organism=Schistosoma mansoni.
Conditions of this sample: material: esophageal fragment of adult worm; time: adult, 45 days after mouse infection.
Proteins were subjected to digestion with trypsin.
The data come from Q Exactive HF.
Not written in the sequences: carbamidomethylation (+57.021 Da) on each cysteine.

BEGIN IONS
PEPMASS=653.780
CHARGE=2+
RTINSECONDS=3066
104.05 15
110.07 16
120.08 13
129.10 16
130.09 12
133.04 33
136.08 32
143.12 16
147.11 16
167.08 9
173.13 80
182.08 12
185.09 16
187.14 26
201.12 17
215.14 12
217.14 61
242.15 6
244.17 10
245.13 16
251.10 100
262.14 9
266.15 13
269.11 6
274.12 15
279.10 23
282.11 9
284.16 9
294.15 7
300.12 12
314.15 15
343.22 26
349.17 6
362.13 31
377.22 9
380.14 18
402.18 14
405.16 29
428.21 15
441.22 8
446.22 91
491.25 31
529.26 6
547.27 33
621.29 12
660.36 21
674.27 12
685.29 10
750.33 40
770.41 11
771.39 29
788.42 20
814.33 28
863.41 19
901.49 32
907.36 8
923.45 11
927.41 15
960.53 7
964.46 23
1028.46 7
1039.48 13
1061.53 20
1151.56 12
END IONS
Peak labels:
m/z 147.11: y1+
m/z 294.15: y2+
m/z 441.22: y3+
m/z 685.29: y5+
m/z 814.33: y6+
m/z 927.41: y7+
m/z 1028.46: y8+
m/z 279.10: b2+
m/z 380.14: b3+
m/z 129.10: y1-H2O+
m/z 130.09: y1-NH3+
m/z 377.22: y3-CH4SO+
m/z 621.29: y5-CH4SO+
m/z 750.33: y6-CH4SO+
m/z 863.41: y7-CH4SO+
m/z 964.46: y8-CH4SO+
m/z 362.13: b3-H2O+
m/z 251.10: a2+
m/z 104.05: Imm-M
m/z 120.08: Imm-F
m/z 136.08: Imm-Y
Top candidate: DYTIEEDFM[+15.9949]K
P(correct): 0.99
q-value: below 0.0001
Observed mass: 1305.545 Da